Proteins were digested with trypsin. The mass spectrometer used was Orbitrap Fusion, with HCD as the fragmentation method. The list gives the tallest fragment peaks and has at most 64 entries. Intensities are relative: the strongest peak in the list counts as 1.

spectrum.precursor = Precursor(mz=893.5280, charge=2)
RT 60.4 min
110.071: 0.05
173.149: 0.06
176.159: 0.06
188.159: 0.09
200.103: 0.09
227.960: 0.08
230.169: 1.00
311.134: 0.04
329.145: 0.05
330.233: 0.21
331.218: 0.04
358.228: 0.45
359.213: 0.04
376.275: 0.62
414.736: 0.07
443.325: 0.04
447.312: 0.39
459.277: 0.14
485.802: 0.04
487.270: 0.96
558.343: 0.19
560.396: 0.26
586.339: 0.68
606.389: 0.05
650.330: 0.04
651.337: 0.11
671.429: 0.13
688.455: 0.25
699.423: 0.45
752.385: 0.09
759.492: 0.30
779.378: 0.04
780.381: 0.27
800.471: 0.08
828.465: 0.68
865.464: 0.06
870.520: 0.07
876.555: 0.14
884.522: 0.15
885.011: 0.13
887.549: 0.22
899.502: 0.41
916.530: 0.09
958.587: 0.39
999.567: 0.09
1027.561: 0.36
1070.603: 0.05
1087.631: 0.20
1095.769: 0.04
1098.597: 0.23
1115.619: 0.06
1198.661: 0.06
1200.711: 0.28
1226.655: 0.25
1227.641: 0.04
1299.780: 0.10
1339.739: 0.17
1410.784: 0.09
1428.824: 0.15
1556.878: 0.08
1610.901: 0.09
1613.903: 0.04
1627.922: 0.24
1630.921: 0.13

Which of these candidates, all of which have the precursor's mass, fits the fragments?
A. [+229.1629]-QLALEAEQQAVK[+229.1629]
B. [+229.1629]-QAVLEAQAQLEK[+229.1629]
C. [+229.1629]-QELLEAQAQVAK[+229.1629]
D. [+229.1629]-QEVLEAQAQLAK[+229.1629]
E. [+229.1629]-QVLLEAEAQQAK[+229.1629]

Candidate D, [+229.1629]-QEVLEAQAQLAK[+229.1629].

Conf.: very strong
Peak annotations: 200.103 AQ internal, 230.169 cleaved tag, 311.134 EAQ-18 internal, 329.145 EAQ internal, 330.233 a1, 358.228 b1, 376.275 y1, 447.312 y2, 459.277 a2, 487.270 b2, 558.343 a3, 560.396 y3, 586.339 b3, 671.429 y4-17, 688.455 y4, 699.423 b4, 759.492 y5, 800.471 a5, 828.465 b5, 870.520 y6-17, 884.522 prec-18^2+, 885.011 prec-17^2+, 887.549 y6, 899.502 b6, 958.587 y7, 999.567 a7, 1027.561 b7, 1070.603 y8-17, 1087.631 y8, 1098.597 b8, 1198.661 a9, 1200.711 y9, 1226.655 b9, 1299.780 y10, 1339.739 b10, 1410.784 b11, 1428.824 y11